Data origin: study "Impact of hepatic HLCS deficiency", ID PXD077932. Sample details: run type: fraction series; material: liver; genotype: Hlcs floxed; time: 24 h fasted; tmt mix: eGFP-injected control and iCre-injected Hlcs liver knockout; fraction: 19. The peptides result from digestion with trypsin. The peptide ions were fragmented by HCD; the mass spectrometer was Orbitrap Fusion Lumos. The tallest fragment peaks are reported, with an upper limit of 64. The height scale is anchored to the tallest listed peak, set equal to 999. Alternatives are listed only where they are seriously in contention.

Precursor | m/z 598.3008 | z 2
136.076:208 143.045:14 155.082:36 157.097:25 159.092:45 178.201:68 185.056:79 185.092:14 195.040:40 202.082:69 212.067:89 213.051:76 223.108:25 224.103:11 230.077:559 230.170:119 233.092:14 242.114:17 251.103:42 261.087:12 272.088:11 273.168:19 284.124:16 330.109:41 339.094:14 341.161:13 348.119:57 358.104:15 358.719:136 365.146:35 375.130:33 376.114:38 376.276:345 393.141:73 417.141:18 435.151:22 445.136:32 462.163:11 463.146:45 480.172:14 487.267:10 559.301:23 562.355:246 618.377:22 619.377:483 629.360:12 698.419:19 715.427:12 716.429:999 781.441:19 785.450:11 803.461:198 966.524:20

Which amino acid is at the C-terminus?
Lysine (K)

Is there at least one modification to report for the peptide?
Yes. What should be reported: a TMT 6/10/11-plex tag on K8.

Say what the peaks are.
ion	m/z
y1	376.276
y2	562.355
y3	619.377
y4	716.429
y4(2+)	358.719
y5	803.461
y6	966.524
b2	230.077
b3	393.141
b4	480.172
y4-H2O	698.419
y5-H2O	785.450
b2-H2O	212.067
b2-NH3	213.051
b3-H2O	375.130
b3-NH3	376.114
b4-H2O	462.163
b4-NH3	463.146
a2	202.082
a3	365.146
internal PG	155.082
internal SP-CO	157.097
internal SP	185.092
internal YS-CO	223.108
internal SPG-H2O	224.103
internal YS-H2O	233.092
internal SPG	242.114
internal YS	251.103
internal PGW	341.161
immonium Y	136.076
immonium W	159.092
intact tag	230.170

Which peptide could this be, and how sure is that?
#1 DNYSPGWK[+229.1629], high, 99%

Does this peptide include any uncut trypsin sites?
Zero missed sites.

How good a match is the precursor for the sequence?
Expected m/z 598.3009; deviation -0.2 ppm.

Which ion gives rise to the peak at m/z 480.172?
m/z 480.172 = b4; the first 4 residues (DNYS), charge 1+.